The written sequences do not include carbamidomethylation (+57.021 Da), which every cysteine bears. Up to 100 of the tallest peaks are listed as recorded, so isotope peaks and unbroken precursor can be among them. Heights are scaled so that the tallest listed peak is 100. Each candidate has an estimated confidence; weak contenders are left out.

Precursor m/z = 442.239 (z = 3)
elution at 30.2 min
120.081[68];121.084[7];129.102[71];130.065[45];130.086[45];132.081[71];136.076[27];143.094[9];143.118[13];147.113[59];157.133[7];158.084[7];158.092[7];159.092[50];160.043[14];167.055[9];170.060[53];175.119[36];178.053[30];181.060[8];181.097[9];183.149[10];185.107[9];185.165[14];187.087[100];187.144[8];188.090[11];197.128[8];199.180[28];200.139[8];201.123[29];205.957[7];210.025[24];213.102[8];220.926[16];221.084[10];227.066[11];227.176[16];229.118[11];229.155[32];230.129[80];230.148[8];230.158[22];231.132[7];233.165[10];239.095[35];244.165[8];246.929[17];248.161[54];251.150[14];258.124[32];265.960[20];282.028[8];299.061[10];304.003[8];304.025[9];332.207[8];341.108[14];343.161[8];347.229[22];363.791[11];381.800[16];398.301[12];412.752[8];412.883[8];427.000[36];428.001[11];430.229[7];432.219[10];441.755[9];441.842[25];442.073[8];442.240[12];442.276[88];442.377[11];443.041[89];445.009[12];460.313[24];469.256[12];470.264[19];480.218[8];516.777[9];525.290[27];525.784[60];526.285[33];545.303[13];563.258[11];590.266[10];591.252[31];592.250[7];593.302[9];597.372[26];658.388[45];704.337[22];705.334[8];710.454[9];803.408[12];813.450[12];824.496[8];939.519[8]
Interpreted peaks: 147.113 [y1] | 248.161 [y2] | 347.229 [y3] | 460.313 [y4] | 597.372 [y5] | 710.454 [y6] | 824.496 [y7] | 412.752 [y7++] | 939.519 [y8] | 470.264 [y8++] | 258.124 [b2] | 129.102 [y1-H2O] | 130.086 [y1-NH3] | 230.148 [y2-H2O] | 525.290 [y9-H2O++] | 525.784 [y9-NH3++] | 230.129 [a2] | 442.240 [p+++] | 343.161 [int. DNL] | 480.218 [int. DNLH] | 159.092 [W immonium] | 231.132 [a2 13C] | 526.285 [y9-NH3++ 13C]
Putative peptide: AWQDNLHLVTK (near certain, 98%)
Modified residues: none
Chemical formula: C60H93N17O17
Calculated mass: 1323.6935 Da
Backbone bonds with an ion: 9 of 10
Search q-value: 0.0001
Source protein: Eukaryotic translation initiation factor 4E type 1B (EIF4E1B, A6NMX2)
Residues: 80-90
Species: Homo sapiens
Order not shown by the fragments: A1-W2

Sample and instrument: Sample origin: Homo sapiens. Experimental condition: material: oocyte (single cell); time: germinal vesicle stage; treatment: none (immature). Digestion enzyme: trypsin. For these measurements the instrument was Q Exactive HF and fragmentation was done by HCD.